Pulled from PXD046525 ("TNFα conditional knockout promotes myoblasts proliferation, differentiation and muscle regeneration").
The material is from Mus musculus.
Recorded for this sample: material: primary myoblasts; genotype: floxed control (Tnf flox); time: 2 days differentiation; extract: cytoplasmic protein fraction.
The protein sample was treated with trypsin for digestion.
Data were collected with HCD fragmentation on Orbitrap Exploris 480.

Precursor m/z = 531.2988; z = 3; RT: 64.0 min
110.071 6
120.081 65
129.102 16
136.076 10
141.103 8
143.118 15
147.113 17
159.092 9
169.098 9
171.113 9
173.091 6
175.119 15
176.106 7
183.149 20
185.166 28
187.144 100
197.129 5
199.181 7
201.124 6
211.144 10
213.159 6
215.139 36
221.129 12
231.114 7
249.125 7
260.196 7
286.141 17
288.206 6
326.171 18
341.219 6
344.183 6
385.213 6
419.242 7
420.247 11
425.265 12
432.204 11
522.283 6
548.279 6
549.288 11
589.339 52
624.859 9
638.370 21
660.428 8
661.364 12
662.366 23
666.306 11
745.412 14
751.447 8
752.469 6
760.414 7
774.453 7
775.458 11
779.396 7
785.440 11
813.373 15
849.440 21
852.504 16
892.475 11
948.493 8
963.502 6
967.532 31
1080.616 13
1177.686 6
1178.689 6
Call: TLEAPLDTINVHLR
Conf.: 99%
Mods: none; Monoisotopic mass: 1590.8730 Da; Mass error: +1.0 ppm; Explained intensity: 40%; Bonds covered: 10 of 13; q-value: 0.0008; Protein: Lysosomal alpha-glucosidase (Gaa, P70699); Position in protein: 807-820; Organism: Mus musculus; Specificity: one end was not made by the enzyme; Order not shown by the fragments: T1-L2, T8-I9, N10-V11
What each peak is: 175.119 y1, 288.206 y2, 425.265 y3, 638.370 y5, 852.504 y7, 967.532 y8, 1080.616 y9, 1177.686 y10, 589.339 y10²⁺, 624.859 y11²⁺, 215.139 b2, 344.183 b3, 197.129 b2-H2O, 326.171 b3-H2O, 187.144 a2, 110.071 imm H, 1178.689 y10 M+1